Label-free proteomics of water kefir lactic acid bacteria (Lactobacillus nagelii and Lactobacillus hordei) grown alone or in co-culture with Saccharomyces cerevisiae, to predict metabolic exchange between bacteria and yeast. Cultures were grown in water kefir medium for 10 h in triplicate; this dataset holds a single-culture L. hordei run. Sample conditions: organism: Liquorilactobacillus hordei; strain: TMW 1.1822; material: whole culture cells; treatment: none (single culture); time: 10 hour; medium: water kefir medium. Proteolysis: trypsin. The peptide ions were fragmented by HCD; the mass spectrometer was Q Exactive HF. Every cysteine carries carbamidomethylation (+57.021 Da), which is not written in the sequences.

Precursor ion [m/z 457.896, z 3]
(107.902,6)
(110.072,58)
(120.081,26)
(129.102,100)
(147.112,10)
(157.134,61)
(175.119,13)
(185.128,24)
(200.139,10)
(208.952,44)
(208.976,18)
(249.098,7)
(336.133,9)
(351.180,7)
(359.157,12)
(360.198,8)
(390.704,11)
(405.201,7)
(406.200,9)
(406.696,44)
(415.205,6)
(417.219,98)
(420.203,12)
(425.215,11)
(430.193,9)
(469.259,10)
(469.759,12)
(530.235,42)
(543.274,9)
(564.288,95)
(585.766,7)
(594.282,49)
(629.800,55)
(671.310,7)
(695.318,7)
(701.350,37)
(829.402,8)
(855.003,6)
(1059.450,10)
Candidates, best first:
1) LAKDDQHFGGQR (prob. 99%)
Modified residues: none; Chemical formula: C58H90N20O19; Monoisotopic mass: 1370.6691 Da; Protein match: PTS system mannose-specific EIIAB component (BSQ49_11165, A0A3Q8CAH5); Location: 222-233; Protein's organism: Liquorilactobacillus hordei; Stretches of unproven order: G10-Q11
Assigned peaks:
imm. H 110.072
imm. F 120.081
a2 157.134
y1 175.119
b2 185.128
internal AK 200.139
y6++ 351.180
internal KDD 359.157
y3 360.198
y7-NH3++ 406.696
y7++ 415.205
y4 417.219
y11+++ 420.203
internal AKDD 430.193
y9++ 530.235
b5 543.274
y5 564.288
y10-NH3++ 585.766
y10++ 594.282
y11++ 629.800
y6 701.350
y7 829.402
y9 1059.450